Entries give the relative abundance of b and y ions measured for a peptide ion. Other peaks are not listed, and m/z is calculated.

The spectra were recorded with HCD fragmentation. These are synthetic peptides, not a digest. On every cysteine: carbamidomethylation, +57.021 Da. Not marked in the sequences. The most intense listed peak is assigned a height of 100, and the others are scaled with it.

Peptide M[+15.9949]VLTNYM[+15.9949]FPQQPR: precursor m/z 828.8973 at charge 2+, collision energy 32
m/z:175.12; ab:9; id:y1
m/z:247.11; ab:65; id:b2
m/z:272.17; ab:53; id:y2
m/z:360.20; ab:62; id:b3
m/z:400.23; ab:11; id:y3
m/z:461.24; ab:7; id:b4
m/z:528.29; ab:6; id:y4
m/z:541.76; ab:1; id:y8^2
m/z:575.29; ab:3; id:b5
m/z:625.34; ab:100; id:y5
m/z:738.35; ab:6; id:b6
m/z:755.38; ab:3; id:y12^2
m/z:772.41; ab:47; id:y6
m/z:919.45; ab:26; id:y7
m/z:1082.51; ab:20; id:y8
m/z:1196.55; ab:20; id:y9
m/z:1297.60; ab:33; id:y10
m/z:1410.68; ab:15; id:y11
m/z:1509.75; ab:2; id:y12

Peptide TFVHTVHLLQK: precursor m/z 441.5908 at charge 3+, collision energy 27
m/z:147.11; ab:20; id:y1
m/z:249.12; ab:53; id:b2
m/z:275.17; ab:13; id:y2
m/z:319.70; ab:13; id:y5^2
m/z:348.19; ab:3; id:b3
m/z:388.26; ab:17; id:y3
m/z:411.72; ab:20; id:b7^2
m/z:419.76; ab:10; id:y7^2
m/z:468.26; ab:13; id:b8^2
m/z:485.25; ab:3; id:b4
m/z:488.29; ab:93; id:y8^2
m/z:501.34; ab:22; id:y4
m/z:524.80; ab:5; id:b9^2
m/z:537.82; ab:100; id:y9^2
m/z:586.30; ab:5; id:b5
m/z:588.83; ab:7; id:b10^2
m/z:611.36; ab:27; id:y10^2
m/z:638.40; ab:18; id:y5
m/z:685.37; ab:5; id:b6
m/z:737.47; ab:13; id:y6
m/z:822.43; ab:7; id:b7
m/z:838.51; ab:43; id:y7
m/z:975.57; ab:5; id:y8

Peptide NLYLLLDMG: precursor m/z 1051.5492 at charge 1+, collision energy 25
m/z:228.13; ab:16; id:b2
m/z:391.20; ab:85; id:b3
m/z:435.19; ab:5; id:y4
m/z:504.28; ab:100; id:b4
m/z:548.27; ab:11; id:y5
m/z:617.37; ab:96; id:b5
m/z:661.36; ab:12; id:y6
m/z:730.45; ab:39; id:b6
m/z:845.48; ab:45; id:b7
m/z:976.52; ab:16; id:b8

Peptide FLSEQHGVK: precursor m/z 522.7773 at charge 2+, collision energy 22
m/z:147.11; ab:8; id:y1
m/z:246.18; ab:1; id:y2
m/z:261.16; ab:47; id:b2
m/z:303.20; ab:6; id:y3
m/z:348.19; ab:5; id:b3
m/z:392.70; ab:33; id:y7^2
m/z:440.26; ab:5; id:y4
m/z:449.24; ab:22; id:y8^2
m/z:477.23; ab:1; id:b4
m/z:568.32; ab:6; id:y5
m/z:605.29; ab:2; id:b5
m/z:697.36; ab:8; id:y6
m/z:742.35; ab:3; id:b6
m/z:784.39; ab:100; id:y7
m/z:799.37; ab:1; id:b7
m/z:897.48; ab:4; id:y8
m/z:898.44; ab:8; id:b8

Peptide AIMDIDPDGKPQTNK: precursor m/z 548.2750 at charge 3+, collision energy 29
m/z:147.11; ab:22; id:y1
m/z:185.13; ab:40; id:b2
m/z:261.16; ab:4; id:y2
m/z:316.17; ab:2; id:b3
m/z:358.21; ab:2; id:y6^2
m/z:362.20; ab:4; id:y3
m/z:386.72; ab:6; id:y7^2
m/z:431.20; ab:4; id:b4
m/z:444.23; ab:4; id:y8^2
m/z:492.76; ab:89; id:y9^2
m/z:528.76; ab:6; id:b10^2
m/z:550.27; ab:38; id:y10^2
m/z:587.31; ab:35; id:y5
m/z:606.81; ab:28; id:y11^2
m/z:641.31; ab:2; id:b12^2
m/z:664.33; ab:51; id:y12^2
m/z:729.85; ab:100; id:y13^2
m/z:756.36; ab:3; id:b7
m/z:772.43; ab:16; id:y7
m/z:786.39; ab:4; id:y14^2
m/z:887.46; ab:6; id:y8
m/z:928.41; ab:6; id:b9
m/z:984.51; ab:48; id:y9
m/z:1099.54; ab:10; id:y10

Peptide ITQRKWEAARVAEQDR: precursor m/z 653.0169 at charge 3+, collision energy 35
m/z:175.12; ab:100; id:y1
m/z:418.20; ab:22; id:y3
m/z:508.27; ab:67; id:y9^2
m/z:618.28; ab:22; id:y5
m/z:620.85; ab:22; id:b10^2
m/z:665.83; ab:33; id:y11^2
m/z:717.35; ab:33; id:y6
m/z:729.88; ab:33; id:y12^2
m/z:770.42; ab:22; id:b13^2
m/z:891.97; ab:78; id:b15^2
m/z:942.52; ab:22; id:b7

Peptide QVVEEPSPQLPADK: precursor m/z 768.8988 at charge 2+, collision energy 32
m/z:147.11; ab:3; id:y1
m/z:228.13; ab:41; id:b2
m/z:262.14; ab:10; id:y2
m/z:327.20; ab:16; id:b3
m/z:333.18; ab:5; id:y3
m/z:384.72; ab:6; id:y7^2
m/z:428.23; ab:2; id:y8^2
m/z:430.23; ab:100; id:y4
m/z:456.25; ab:7; id:b4
m/z:476.76; ab:7; id:y9^2
m/z:543.31; ab:14; id:y5
m/z:585.29; ab:6; id:b5
m/z:671.37; ab:1; id:y6
m/z:768.43; ab:34; id:y7
m/z:855.46; ab:6; id:y8
m/z:952.51; ab:71; id:y9
m/z:1081.55; ab:10; id:y10
m/z:1210.59; ab:14; id:y11
m/z:1309.66; ab:22; id:y12

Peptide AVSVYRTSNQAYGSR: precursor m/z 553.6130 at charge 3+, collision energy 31
m/z:171.11; ab:14; id:b2
m/z:175.12; ab:2; id:y1
m/z:258.14; ab:3; id:b3
m/z:319.17; ab:3; id:y3
m/z:482.24; ab:8; id:y4
m/z:553.27; ab:7; id:y5
m/z:553.78; ab:3; id:b10^2
m/z:570.28; ab:3; id:y10^2
m/z:651.81; ab:18; id:y11^2
m/z:681.33; ab:1; id:y6
m/z:701.35; ab:10; id:y12^2
m/z:744.86; ab:100; id:y13^2
m/z:794.40; ab:2; id:y14^2
m/z:795.37; ab:1; id:y7

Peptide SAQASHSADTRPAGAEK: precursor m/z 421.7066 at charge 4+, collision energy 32
m/z:147.11; ab:24; id:y1
m/z:159.08; ab:23; id:b2
m/z:276.16; ab:4; id:y2
m/z:286.66; ab:1; id:y6^2
m/z:287.14; ab:2; id:b3
m/z:347.19; ab:1; id:y3
m/z:404.21; ab:3; id:y4
m/z:413.87; ab:7; id:y12^3
m/z:415.23; ab:100; id:y8^2
m/z:442.88; ab:5; id:y13^3
m/z:466.56; ab:5; id:y14^3
m/z:472.74; ab:3; id:y9^2
m/z:508.26; ab:5; id:y10^2
m/z:509.25; ab:1; id:y15^3
m/z:551.78; ab:20; id:y11^2
m/z:572.30; ab:9; id:y6
m/z:582.26; ab:5; id:b6
m/z:620.31; ab:8; id:y12^2
m/z:663.82; ab:7; id:y13^2
m/z:669.31; ab:2; id:b14^2
m/z:699.34; ab:6; id:y14^2
m/z:829.45; ab:5; id:y8
m/z:944.48; ab:2; id:y9
m/z:1015.52; ab:2; id:y10
m/z:1102.55; ab:6; id:y11

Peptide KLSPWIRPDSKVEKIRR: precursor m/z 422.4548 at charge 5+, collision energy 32
m/z:175.12; ab:14; id:y1
m/z:242.19; ab:4; id:b2
m/z:267.51; ab:1; id:y6^3
m/z:286.70; ab:14; id:y4^2
m/z:310.21; ab:5; id:y7^3
m/z:329.22; ab:5; id:b3
m/z:339.22; ab:56; id:y8^3
m/z:351.22; ab:24; id:y5^2
m/z:400.76; ab:100; id:y6^2
m/z:409.91; ab:2; id:y10^3
m/z:441.27; ab:3; id:b7^2
m/z:444.30; ab:2; id:y3
m/z:461.94; ab:5; id:y11^3
m/z:464.81; ab:9; id:y7^2
m/z:499.64; ab:36; id:y12^3
m/z:508.32; ab:9; id:y8^2
m/z:547.31; ab:11; id:b9^2
m/z:555.65; ab:3; id:b14^3
m/z:561.67; ab:47; id:y13^3
m/z:572.40; ab:2; id:y4
m/z:594.02; ab:39; id:y14^3
m/z:614.36; ab:6; id:y10^2
m/z:623.03; ab:15; id:y15^3
m/z:701.44; ab:2; id:y5

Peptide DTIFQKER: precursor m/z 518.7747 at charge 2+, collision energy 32
m/z:175.12; ab:20; id:y1
m/z:217.08; ab:21; id:b2
m/z:304.16; ab:6; id:y2
m/z:330.17; ab:8; id:b3
m/z:354.20; ab:14; id:y5^2
m/z:410.74; ab:17; id:y6^2
m/z:432.26; ab:17; id:y3
m/z:461.26; ab:8; id:y7^2
m/z:560.32; ab:39; id:y4
m/z:707.38; ab:100; id:y5
m/z:820.47; ab:26; id:y6

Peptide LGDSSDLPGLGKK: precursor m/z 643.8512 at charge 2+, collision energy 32
m/z:147.11; ab:7; id:y1
m/z:171.11; ab:15; id:b2
m/z:275.21; ab:3; id:y2
m/z:286.14; ab:23; id:b3
m/z:332.23; ab:16; id:y3
m/z:373.17; ab:7; id:b4
m/z:445.31; ab:4; id:y4
m/z:457.77; ab:3; id:y9^2
m/z:501.28; ab:12; id:y10^2
m/z:502.33; ab:7; id:y5
m/z:558.80; ab:12; id:y11^2
m/z:575.23; ab:15; id:b6
m/z:587.31; ab:26; id:y12^2
m/z:599.39; ab:100; id:y6
m/z:688.31; ab:4; id:b7
m/z:712.47; ab:31; id:y7
m/z:827.50; ab:25; id:y8
m/z:842.39; ab:3; id:b9
m/z:914.53; ab:31; id:y9
m/z:1001.56; ab:24; id:y10
m/z:1116.59; ab:14; id:y11
m/z:1173.61; ab:24; id:y12

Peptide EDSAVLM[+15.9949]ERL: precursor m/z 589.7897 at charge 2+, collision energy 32
m/z:132.10; ab:1; id:y1
m/z:245.08; ab:14; id:b2
m/z:288.20; ab:9; id:y2
m/z:332.11; ab:11; id:b3
m/z:339.19; ab:4; id:y5^2
m/z:388.72; ab:2; id:y6^2
m/z:403.15; ab:10; id:b4
m/z:417.25; ab:14; id:y3
m/z:502.21; ab:2; id:b5
m/z:564.28; ab:43; id:y4
m/z:677.37; ab:100; id:y5
m/z:776.43; ab:50; id:y6
m/z:847.47; ab:16; id:y7
m/z:934.50; ab:19; id:y8
m/z:1049.53; ab:3; id:y9